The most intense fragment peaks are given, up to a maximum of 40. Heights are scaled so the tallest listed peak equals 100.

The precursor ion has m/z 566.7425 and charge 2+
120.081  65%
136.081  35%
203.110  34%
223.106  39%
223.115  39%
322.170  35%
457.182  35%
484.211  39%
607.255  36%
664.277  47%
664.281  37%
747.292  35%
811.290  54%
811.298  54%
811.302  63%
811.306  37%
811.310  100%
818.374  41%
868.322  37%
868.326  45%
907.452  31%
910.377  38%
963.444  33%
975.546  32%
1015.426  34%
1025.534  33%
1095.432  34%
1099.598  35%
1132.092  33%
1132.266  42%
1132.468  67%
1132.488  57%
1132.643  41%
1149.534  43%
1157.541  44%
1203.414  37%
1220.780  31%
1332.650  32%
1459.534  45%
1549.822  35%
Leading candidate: GDRYDGM(ox)VGF
ID confidence: 0.90
Modified residues: oxidation on M7
Chemical formula: C48H69N13O17S
Calculated monoisotopic mass: 1131.4655 Da
Error: +4.4 ppm
Share of listed intensity explained: 23%
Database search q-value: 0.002
Protein: Heterogeneous nuclear ribonucleoprotein K (HNRNPK, P61978)
Protein's organism: Homo sapiens
Precursor neutral mass: 1131.470 Da
Residues whose order the peaks leave open: G1-D5, G9-F10
Identified fragments: imm(F) (120.081); y2 (223.106); y3 (322.170); b5 (607.255); b6 (664.277); b7 (811.302); b8 (910.377); p (1132.468)

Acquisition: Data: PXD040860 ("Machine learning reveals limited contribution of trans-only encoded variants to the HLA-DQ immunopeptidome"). Sampled organism(s): Homo sapiens. Recorded for this sample: run type: fraction series; strain: IHW09084; material: HLA-homozygous B lymphoblastoid cells; medium: RPMI with 15% fetal bovine serum and sodium pyruvate; extract: HLA-DQ-bound peptides (SPVL3 antibody affinity eluate); fraction: RP-HPLC fraction 21. Peptides analyzed as is, no protease digest. The mass spectrometer used for acquisition was TripleTOF 5600.